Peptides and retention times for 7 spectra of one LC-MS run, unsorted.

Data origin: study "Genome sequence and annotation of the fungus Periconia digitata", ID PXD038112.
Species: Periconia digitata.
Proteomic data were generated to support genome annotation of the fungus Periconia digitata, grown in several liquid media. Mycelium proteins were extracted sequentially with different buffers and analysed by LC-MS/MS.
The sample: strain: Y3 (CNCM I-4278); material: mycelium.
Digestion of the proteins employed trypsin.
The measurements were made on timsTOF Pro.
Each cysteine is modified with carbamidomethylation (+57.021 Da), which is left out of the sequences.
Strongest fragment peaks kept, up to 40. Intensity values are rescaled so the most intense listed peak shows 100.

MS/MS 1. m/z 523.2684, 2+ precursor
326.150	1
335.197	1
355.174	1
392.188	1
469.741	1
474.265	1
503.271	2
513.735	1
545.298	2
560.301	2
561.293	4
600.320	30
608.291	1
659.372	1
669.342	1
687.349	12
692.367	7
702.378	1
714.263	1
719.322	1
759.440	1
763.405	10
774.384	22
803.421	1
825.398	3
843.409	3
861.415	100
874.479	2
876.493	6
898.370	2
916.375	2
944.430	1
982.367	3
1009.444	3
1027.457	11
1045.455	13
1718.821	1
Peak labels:
503.271 → y4
600.320 → y5
687.349 → y6
774.384 → y7
861.415 → y8
669.342 → y6-H2O
843.409 → y8-H2O
355.174 → int. PWA
What it could be:
1. AISSSPWAAR (0.99)
tR = 17.1 min

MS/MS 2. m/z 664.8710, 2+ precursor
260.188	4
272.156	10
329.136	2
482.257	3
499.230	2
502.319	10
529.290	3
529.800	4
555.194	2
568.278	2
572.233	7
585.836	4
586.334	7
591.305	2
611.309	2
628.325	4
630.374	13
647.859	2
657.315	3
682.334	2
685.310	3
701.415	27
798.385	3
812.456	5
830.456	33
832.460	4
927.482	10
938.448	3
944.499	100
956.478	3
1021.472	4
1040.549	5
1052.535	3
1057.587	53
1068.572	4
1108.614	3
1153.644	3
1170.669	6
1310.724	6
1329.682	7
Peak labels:
502.319 → y4
630.374 → y5
701.415 → y6
830.456 → y7
944.499 → y8
1057.587 → y9
529.290 → y9++
1170.669 → y10
585.836 → y10++
272.156 → b3
628.325 → b6
956.478 → b9
812.456 → y7-H2O
927.482 → y8-NH3
1040.549 → y9-NH3
1153.644 → y10-NH3
482.257 → b5-NH3
611.309 → b6-NH3
682.334 → b7-NH3
938.448 → b9-H2O
1052.535 → b10-NH3
What it could be:
1. SALLNEAQELLK (0.99)
tR = 34.6 min

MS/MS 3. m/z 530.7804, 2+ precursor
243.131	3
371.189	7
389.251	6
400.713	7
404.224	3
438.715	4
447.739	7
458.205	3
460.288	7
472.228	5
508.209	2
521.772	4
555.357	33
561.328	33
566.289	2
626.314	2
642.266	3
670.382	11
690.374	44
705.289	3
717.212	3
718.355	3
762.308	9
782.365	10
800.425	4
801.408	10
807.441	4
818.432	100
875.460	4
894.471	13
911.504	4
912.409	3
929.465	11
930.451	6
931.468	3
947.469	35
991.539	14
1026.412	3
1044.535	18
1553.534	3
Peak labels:
389.251 → y3
460.288 → y4
561.328 → y5
690.374 → y6
818.432 → y7
947.469 → y8
243.131 → b2
371.189 → b3
800.425 → y7-H2O
801.408 → y7-NH3
400.713 → y7-H2O++
929.465 → y8-H2O
930.451 → y8-NH3
521.772 → parent-H2O++
What it could be:
1. IEQETATLR (0.99)
tR = 11.4 min

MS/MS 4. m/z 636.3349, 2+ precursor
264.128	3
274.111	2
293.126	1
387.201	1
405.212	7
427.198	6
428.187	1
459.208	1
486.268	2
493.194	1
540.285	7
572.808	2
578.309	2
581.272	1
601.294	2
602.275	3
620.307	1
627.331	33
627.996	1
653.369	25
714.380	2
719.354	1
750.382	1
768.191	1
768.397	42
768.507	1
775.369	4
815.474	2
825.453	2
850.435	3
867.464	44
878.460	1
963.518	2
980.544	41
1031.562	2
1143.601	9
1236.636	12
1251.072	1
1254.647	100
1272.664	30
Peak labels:
427.198 → y3
540.285 → y4
653.369 → y5
768.397 → y6
867.464 → y7
980.544 → y8
1143.601 → y9
405.212 → b3
750.382 → y6-H2O
850.435 → y7-NH3
963.518 → y8-NH3
387.201 → b3-H2O
486.268 → b4-H2O
601.294 → b5-H2O
602.275 → b5-NH3
714.380 → b6-H2O
264.128 → a2
627.331 → parent-H2O++
What it could be:
1. QYIVDLLHDR (0.99)
tR = 29.5 min

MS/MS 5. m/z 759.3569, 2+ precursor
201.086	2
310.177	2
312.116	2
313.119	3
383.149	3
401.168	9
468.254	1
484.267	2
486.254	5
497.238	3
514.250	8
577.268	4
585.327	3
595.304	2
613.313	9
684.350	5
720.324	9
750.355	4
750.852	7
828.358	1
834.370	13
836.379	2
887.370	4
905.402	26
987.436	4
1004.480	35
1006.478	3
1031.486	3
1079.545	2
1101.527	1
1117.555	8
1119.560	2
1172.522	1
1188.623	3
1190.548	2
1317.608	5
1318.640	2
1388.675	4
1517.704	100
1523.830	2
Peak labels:
310.177 → y2
720.324 → y6
834.370 → y7
905.402 → y8
1004.480 → y9
1117.555 → y10
1188.623 → y11
1388.675 → y13
201.086 → b2
401.168 → b4
514.250 → b5
613.313 → b6
684.350 → b7
987.436 → y9-NH3
312.116 → b3-H2O
383.149 → b4-H2O
595.304 → b6-H2O
1190.548 → b12-H2O
486.254 → a5
750.355 → parent-H2O++
750.852 → parent-NH3++
What it could be:
1. EAEAIVANGSHEYK (0.99)
tR = 11.6 min

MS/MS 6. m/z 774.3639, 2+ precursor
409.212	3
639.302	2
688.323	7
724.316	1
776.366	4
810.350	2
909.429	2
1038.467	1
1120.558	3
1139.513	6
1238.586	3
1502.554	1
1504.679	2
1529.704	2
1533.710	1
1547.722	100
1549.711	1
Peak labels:
810.350 → y6
909.429 → y7
1038.467 → y8
1139.513 → y9
1238.586 → y10
688.323 → y11++
409.212 → b4
639.302 → b6
1547.722 → parent
What it could be:
1. TAHVTEVDDEYIR (0.99)
tR = 16.7 min

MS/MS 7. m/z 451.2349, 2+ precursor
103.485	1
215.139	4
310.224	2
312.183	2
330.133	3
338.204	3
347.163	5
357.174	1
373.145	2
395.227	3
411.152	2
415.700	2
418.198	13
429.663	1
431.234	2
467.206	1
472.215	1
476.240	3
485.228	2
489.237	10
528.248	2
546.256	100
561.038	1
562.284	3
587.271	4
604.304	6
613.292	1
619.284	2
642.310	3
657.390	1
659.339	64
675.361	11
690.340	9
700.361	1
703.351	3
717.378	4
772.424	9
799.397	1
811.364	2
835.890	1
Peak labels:
347.163 → y3
418.198 → y4
489.237 → y5
546.256 → y6
659.339 → y7
772.424 → y8
330.133 → y3-NH3
472.215 → y5-NH3
528.248 → y6-H2O
642.310 → y7-NH3
338.204 → b3-H2O
395.227 → b4-H2O
215.139 → a2
What it could be:
1. ELIGAAGDR (0.99)
tR = 13.0 min